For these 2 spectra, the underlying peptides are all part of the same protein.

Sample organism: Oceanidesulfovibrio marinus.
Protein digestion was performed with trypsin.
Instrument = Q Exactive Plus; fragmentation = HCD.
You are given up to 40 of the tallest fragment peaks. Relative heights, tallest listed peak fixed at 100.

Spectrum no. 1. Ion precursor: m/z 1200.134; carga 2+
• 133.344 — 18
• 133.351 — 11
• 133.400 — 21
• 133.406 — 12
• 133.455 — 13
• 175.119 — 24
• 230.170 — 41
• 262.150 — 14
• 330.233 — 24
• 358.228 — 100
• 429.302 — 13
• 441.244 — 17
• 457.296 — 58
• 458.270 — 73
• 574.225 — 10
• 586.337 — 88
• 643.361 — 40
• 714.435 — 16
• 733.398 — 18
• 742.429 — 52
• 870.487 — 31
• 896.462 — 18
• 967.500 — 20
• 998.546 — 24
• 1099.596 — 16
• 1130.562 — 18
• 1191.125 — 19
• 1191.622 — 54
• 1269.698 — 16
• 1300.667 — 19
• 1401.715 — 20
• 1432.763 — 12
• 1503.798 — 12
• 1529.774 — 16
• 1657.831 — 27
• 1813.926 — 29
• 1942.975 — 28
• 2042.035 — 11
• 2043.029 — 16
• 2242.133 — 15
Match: (tmt)-QVEGVQQTGLYAYFQPVSR
Confidence: confident
Alternative assignments: none
Identified fragments: {"y1": 175.119, "cleaved tag": 230.170, "y2": 262.150, "a1": 330.233, "b1": 358.228, "a2": 429.302, "y4-NH3": 441.244, "b2": 457.296, "y4": 458.270, "b3": 586.337, "b4": 643.361, "a5": 714.435, "y6": 733.398, "b5": 742.429, "b6": 870.487, "y7": 896.462, "y8": 967.500, "b7": 998.546, "b8": 1099.596, "y9": 1130.562, "prec-H2O²⁺": 1191.125, "prec-NH3²⁺": 1191.622, "b10": 1269.698, "y11": 1300.667, "y12": 1401.715, "b11": 1432.763, "b12": 1503.798, "y13": 1529.774, "y14": 1657.831, "b14": 1813.926, "y17": 1942.975, "y18": 2042.035, "y18 isotope": 2043.029}

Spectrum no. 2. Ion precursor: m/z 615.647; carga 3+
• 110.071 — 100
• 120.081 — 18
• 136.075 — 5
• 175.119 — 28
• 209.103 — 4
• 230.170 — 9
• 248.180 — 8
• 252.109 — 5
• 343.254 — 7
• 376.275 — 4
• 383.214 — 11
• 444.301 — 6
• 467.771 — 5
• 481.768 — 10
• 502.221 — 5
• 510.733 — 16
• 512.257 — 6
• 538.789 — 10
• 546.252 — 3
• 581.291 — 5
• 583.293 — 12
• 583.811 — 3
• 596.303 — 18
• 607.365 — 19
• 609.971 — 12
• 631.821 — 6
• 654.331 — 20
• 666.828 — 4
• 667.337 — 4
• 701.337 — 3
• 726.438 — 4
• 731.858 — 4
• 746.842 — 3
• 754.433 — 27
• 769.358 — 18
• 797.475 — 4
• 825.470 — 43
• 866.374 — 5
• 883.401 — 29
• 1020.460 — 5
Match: (tmt)-ITYFAHNDAAEAHR
Confidence: confident
Alternative assignments: none
Identified fragments: {"immonium H": 110.071, "immonium F": 120.081, "immonium Y": 136.075, "y1": 175.119, "internal AH": 209.103, "cleaved tag": 230.170, "internal HN": 252.109, "b1": 343.254, "y3": 383.214, "b2": 444.301, "b6²⁺": 481.768, "y9-NH3²⁺": 502.221, "y9²⁺": 510.733, "y4": 512.257, "b7²⁺": 538.789, "y10²⁺": 546.252, "y5": 583.293, "b8²⁺": 596.303, "b3": 607.365, "prec-NH3³⁺": 609.971, "b9²⁺": 631.821, "y6": 654.331, "b10²⁺": 667.337, "a4": 726.438, "b11²⁺": 731.858, "b4": 754.433, "y7": 769.358, "a5": 797.475, "b5": 825.470, "y8-NH3": 866.374, "y8": 883.401, "y9": 1020.460}

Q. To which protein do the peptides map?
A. Pyridoxal phosphate-dependent aminotransferase family protein (DQK91_13205, A0A6P1ZG08).

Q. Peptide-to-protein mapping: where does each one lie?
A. QVEGVQQTGLYAYFQPVSR (13-31), ITYFAHNDAAEAHR (150-163).

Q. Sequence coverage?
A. Residue count: 33 covered of 423 total (8%).